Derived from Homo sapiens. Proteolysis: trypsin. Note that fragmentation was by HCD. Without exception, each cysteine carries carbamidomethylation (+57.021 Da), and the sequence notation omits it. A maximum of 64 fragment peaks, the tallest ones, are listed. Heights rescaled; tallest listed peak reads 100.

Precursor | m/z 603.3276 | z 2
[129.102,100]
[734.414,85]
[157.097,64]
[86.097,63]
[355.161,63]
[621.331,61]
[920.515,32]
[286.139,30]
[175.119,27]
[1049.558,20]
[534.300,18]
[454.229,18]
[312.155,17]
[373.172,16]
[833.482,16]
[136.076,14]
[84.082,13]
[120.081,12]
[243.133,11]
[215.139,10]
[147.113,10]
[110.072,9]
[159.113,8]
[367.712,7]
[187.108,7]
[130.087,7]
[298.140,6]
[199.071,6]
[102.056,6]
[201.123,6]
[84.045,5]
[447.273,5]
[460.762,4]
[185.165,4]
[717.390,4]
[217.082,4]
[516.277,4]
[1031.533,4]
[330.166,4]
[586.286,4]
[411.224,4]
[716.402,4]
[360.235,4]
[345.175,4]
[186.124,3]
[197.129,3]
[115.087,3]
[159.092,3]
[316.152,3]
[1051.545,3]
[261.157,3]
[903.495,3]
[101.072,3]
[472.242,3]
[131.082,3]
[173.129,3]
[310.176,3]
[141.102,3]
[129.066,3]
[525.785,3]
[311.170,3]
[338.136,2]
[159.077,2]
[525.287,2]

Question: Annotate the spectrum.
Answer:
175.119	y1 +R
360.235	y3 +GK
534.300	y5 +SS
621.331	y6 +S
311.170	y6++
734.414	y7 +L
367.712	y7++
833.482	y8 +V
920.515	y9 +S
460.762	y9++
1049.558	y10 +E
525.287	y10++
157.097	b1 +(+43.01)-I
286.139	b2 +E
373.172	b3 +S
472.242	b4 +V
1031.533	b10
516.277	b10++
716.402	y7-H2O
717.390	y7-NH3
903.495	y9-NH3
355.161	b3-H2O
454.229	b4-H2O
129.102	a1
345.175	a3
159.113	int. SV-CO
173.129	int. LS-CO
186.124	int. GK
187.108	int. SV
199.071	int. ES-H2O
201.123	int. LS
217.082	int. ES
298.140	int. ESV-H2O
316.152	int. ESV
84.045	imm. E-H2O
84.082	imm. K-NH3
86.097	imm. L/I
102.056	imm. E
525.785	y10++ isotope

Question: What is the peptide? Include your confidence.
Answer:
1) (+43.01)-IESVLSSSGKR - 99%